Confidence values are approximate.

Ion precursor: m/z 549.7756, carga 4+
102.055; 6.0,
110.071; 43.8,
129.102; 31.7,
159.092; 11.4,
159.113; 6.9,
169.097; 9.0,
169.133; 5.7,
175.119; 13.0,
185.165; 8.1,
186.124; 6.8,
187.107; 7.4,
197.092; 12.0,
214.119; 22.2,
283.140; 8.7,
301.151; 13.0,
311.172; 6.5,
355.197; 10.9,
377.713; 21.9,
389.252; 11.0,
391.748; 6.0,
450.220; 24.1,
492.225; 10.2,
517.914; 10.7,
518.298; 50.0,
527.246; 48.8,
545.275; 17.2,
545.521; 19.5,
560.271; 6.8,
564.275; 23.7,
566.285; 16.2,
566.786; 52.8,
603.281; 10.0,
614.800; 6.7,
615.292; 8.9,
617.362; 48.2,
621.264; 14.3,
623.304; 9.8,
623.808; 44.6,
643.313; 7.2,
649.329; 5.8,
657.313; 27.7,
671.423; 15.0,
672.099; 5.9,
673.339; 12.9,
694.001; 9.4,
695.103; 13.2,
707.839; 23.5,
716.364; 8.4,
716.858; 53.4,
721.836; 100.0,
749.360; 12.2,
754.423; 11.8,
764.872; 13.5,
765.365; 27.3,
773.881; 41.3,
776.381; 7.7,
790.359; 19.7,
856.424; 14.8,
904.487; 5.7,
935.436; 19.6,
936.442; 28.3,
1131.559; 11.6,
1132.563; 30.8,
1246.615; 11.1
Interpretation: VGRAERDDVEWEHVELTR
Match confidence: 90%
Lower-ranked matches: none
Modifications: none; Precursor mass error: +0.6 ppm; Share of listed intensity explained: 46%; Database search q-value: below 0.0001; Protein match: Uncharacterized protein (Amuc_0570, B2UPD0); Residues: 34-51; Order taken from the database: V1-D8, V9-E10, L16-T17
Peak assignments:
y1 175.119
y3 389.252
y4 518.298
y5 617.362
y6 754.423
y6^2 377.713
y10^2 649.329
b8^2 450.220
b10^2 564.275
b11^2 657.313
b12^2 721.836
b13^2 790.359
b13^3 527.246
b14^3 560.271
b15^3 603.281
y3-H2O^2 186.124
a2 129.102
precursor-H2O^4 545.275
precursor-NH3^4 545.521
imm E 102.055
imm H 110.071
imm W 159.092
Likely co-fragmented peptide: VNSVNPVWKEGMER [z=3] - b2 214.119, b3 301.151, y4 492.225, y5 621.264, y6 749.360, y7 935.436, y9 1131.559

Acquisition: The sample is from Akkermansia muciniphila ATCC BAA-835. The sample: strain: MucT (ATCC BAA-835); material: cells; medium: basal medium; treatment: vehicle control; time: 12 h. Cleaved with trypsin. Recorded with HCD fragmentation (instrument: Orbitrap Exploris 480).